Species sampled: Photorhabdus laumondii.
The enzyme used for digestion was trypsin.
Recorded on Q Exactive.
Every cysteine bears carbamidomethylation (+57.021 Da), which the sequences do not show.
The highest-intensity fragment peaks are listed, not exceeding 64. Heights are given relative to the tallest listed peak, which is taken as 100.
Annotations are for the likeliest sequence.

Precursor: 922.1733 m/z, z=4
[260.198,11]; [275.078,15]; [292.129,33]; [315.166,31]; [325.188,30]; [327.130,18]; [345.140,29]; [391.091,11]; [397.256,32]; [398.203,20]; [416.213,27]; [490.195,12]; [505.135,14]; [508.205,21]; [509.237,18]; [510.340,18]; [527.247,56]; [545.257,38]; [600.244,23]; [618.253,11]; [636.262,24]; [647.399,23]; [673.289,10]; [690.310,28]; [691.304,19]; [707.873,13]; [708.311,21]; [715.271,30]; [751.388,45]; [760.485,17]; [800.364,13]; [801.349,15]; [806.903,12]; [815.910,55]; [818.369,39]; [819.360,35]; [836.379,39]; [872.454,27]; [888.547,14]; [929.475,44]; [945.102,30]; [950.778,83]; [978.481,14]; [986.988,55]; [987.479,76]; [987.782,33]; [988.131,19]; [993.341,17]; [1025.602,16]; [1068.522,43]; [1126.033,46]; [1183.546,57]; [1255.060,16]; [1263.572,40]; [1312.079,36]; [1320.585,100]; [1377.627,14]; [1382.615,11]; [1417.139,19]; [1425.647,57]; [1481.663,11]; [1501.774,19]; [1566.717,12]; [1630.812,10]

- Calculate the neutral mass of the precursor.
  First m/z − 1.00728, then × 4: 3684.664 Da.

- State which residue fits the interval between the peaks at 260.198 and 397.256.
  Observed difference: 137.058. Matching residue: histidine (H). Residue mass: 137.059.

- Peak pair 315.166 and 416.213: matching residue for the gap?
  The observed gap, 101.047, agrees with the residue mass of threonine (T), 101.048.

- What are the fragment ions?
  260.198 [y2], 275.078 [internal-NC], 292.129 [internal-YQ], 315.166 [b3], 325.188 [internal-PIN], 327.130 [internal-NTE-H2O], 345.140 [internal-NTE], 391.091 [internal-CDD], 397.256 [y3], 398.203 [b4-H2O], 416.213 [b4], 505.135 [internal-NCDD], 508.205 [internal-NTEY], 510.340 [y4], 527.247 [b5-H2O], 545.257 [b5], 600.244 [internal-PINCD], 647.399 [y5], 690.310 [b6-H2O], 691.304 [b6-H2O isotope], 707.873 [y11++], 715.271 [internal-PINCDD], 751.388 [y12++], 760.485 [y6], 806.903 [y13-H2O++], 815.910 [y13++], 818.369 [b7-H2O], 819.360 [b7-NH3], 836.379 [b7], 872.454 [y14++], 888.547 [y7], 929.475 [y15++], 950.778 [y23+++], 978.481 [y16-NH3++], 986.988 [y16++], 987.479 [y16++ isotope], 1025.602 [y8], 1068.522 [y17++], 1126.033 [y18++], 1183.546 [y19++], 1263.572 [y20++], 1312.079 [y21-NH3++], 1320.585 [b11], 1417.139 [y23-NH3++], 1425.647 [y23++], 1501.774 [y12], 1630.812 [y13]

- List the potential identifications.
  SINTEYQPINCDDYDNLESTCQHQLHLHIK
Posterior probability: 99%

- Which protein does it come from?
  Rho-binding antiterminator (rof, A0A6L9JK68), residues 2 to 31.

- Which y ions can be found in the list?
  y2, y3, y4, y5, y6, y7, y8, y11, y12, y13, y14, y15, y16, y17, y18, y19, y20 and y23.